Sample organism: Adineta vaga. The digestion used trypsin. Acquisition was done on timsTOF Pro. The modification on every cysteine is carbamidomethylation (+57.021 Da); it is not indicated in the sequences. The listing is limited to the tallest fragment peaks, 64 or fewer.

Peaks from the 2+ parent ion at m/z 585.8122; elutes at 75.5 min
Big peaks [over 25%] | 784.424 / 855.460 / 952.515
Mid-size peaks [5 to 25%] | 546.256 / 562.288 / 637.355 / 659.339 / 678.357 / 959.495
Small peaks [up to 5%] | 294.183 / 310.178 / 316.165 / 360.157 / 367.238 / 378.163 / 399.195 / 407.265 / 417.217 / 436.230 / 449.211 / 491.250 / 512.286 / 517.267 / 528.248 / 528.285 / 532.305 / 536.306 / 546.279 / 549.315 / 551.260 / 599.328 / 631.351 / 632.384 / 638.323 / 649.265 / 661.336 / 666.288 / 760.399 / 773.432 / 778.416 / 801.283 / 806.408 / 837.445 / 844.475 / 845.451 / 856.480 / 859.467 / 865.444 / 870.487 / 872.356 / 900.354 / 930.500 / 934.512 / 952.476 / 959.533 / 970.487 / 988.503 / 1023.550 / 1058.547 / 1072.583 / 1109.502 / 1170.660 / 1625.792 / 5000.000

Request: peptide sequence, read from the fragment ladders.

The 2+ precursor ion, m/z 585.8122, has neutral mass 1169.610 Da.

Reading the y ions from the C-terminus, with water plus a proton (19.018) as the start:
y2 294.183: +275.165 = a gap (could be F + K, in either order)
y3 407.265: +113.082 = L/I
y4 536.306: +129.041 = E
y5 637.355: +101.049 = T
y6 784.424: +147.069 = F
y7 855.460: +71.036 = A
y8 952.515: +97.055 = P
y9 1023.550: +71.035 = A
End of the y ladder to MH+: 147.07 = F

These steps get as far as FAPAFTEL[275.165], leaving the gaps open. L = Leu or Ile.

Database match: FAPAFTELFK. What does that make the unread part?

Gap 275.165 -> FK (275.163)
Whole peptide: calculated 1169.612 Da, measured 1169.610.

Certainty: 99%
Peaks accounted for: 294.183 [y2]; 310.178 [y5-H2O++]; 316.165 [b3]; 360.157 [int FTE-H2O]; 378.163 [int FTE]; 407.265 [y3]; 491.250 [int FTEL]; 536.306 [y4]; 546.256 [int PAFTE]; 637.355 [y5]; 659.339 [int PAFTEL]; 784.424 [y6]; 837.445 [y7-H2O]; 855.460 [y7]; 952.515 [y8]; 1023.550 [y9]